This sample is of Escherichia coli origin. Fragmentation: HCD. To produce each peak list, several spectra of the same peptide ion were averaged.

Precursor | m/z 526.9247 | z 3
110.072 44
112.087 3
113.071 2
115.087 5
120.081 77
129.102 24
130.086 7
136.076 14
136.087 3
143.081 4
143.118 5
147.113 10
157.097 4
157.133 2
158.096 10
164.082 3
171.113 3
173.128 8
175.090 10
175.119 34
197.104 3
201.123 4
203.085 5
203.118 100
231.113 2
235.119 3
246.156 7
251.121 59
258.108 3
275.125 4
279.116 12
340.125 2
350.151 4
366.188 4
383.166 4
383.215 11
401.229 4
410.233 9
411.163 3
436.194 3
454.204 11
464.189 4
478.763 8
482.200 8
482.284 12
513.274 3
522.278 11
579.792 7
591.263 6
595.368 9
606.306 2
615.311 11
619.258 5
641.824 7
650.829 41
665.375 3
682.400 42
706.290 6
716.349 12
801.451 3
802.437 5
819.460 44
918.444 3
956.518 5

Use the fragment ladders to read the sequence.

The precursor has m/z 526.9247 and charge 3+, which gives a neutral mass of 1577.752 Da.

The y ions, taken from the C-terminus, build up from water plus a proton (19.018):
y1 175.119: +156.101 = R
y2 246.156: +71.037 = A
y3 383.215: +137.059 = H
y4 482.284: +99.069 = V
y5 595.368: +113.084 = L/I
y6 682.400: +87.032 = S
y7 819.460: +137.060 = H
y8 956.518: +137.058 = H
From the final y ion to the full peptide (MH+): 622.24 = a gap (residues unknown)

b fragments, read from the N-terminus, starting with one proton (1.007):
b2 279.116: +278.109 = a gap that may be D + Y, or F + M (this step gives no order)
b3 350.151: +71.035 = A

From b 350.151, y 956.518 and the neutral mass: 273.10 = a gap that may be S + W (this step gives no order)

What the steps support is (278.109 Da)A(273.10 Da)HHSLVHAR; they leave the rest open. Each L may be isoleucine.

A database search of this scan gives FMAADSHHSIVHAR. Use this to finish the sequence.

Gap 278.109 -> FM (278.109)
Gap 273.10 -> ADS (273.096)
Calculated mass 1577.752 Da; observed 1577.752 Da.

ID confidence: 99%
Ions assigned: 110.072 [Imm-H] | 112.087 [Imm-R-NH3] | 115.087 [AA-CO internal] | 120.081 [Imm-F] | 143.081 [AA internal] | 173.128 [SI-CO internal] | 175.090 [MA-CO internal] | 175.119 [y1+] | 201.123 [SI internal] | 203.085 [MA internal] | 246.156 [y2+] | 251.121 [a2+] | 258.108 [AAD internal] | 275.125 [HH internal] | 279.116 [b2+] | 340.125 [DSH internal] | 350.151 [b3+] | 366.188 [y3-NH3+] | 383.215 [y3+] | 401.229 [y7-H2O++] | 410.233 [y7++] | 411.163 [ADSH internal] | 478.763 [y8++] | 482.284 [y4+] | 513.274 [y9-H2O++] | 522.278 [y9++] | 579.792 [y10++] | 595.368 [y5+] | 606.306 [y11-H2O++] | 615.311 [y11++] | 641.824 [y12-H2O++] | 650.829 [y12++] | 665.375 [y6-NH3+] | 682.400 [y6+] | 716.349 [y13++] | 801.451 [y7-H2O+] | 802.437 [y7-NH3+] | 819.460 [y7+] | 956.518 [y8+]